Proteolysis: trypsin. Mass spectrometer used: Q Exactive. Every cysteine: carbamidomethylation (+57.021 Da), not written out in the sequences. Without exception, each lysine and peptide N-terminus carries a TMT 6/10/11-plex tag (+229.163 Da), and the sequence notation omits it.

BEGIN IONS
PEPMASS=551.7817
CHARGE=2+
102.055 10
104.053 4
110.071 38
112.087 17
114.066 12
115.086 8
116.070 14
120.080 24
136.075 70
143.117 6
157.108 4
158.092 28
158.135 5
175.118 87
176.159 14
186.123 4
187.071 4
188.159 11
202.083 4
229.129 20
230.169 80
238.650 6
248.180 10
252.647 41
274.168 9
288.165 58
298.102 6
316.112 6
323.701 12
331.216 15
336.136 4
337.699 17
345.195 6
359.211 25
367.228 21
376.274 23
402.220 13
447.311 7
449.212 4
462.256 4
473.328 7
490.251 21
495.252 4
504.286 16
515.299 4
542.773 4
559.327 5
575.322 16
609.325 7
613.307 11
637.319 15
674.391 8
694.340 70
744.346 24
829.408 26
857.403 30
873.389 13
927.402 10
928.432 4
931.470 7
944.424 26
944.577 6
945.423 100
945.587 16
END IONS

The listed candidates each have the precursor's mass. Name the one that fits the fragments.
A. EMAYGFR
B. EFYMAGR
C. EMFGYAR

Best fit: C
b and y ions with a match: 6 for A, 4 for B and 9 for C.

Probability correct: 98%
Labelled peaks:
175.118: y(1)
613.307: y(5)
744.346: y(6)
359.211: b(1)
490.251: b(2)
637.319: b(3)
694.340: b(4)
857.403: b(5)
928.432: b(6)
157.108: y(1)-H2O
158.092: y(1)-NH3
229.129: y(2)-NH3
449.212: y(4)-NH3
331.216: a(1)
462.256: a(2)
609.325: a(3)
829.408: a(5)
542.773: parent-H2O 2+
336.136: int. MFG
102.055: immonium E
104.053: immonium M
112.087: immonium R-NH3
120.080: immonium F
136.075: immonium Y
230.169: whole tag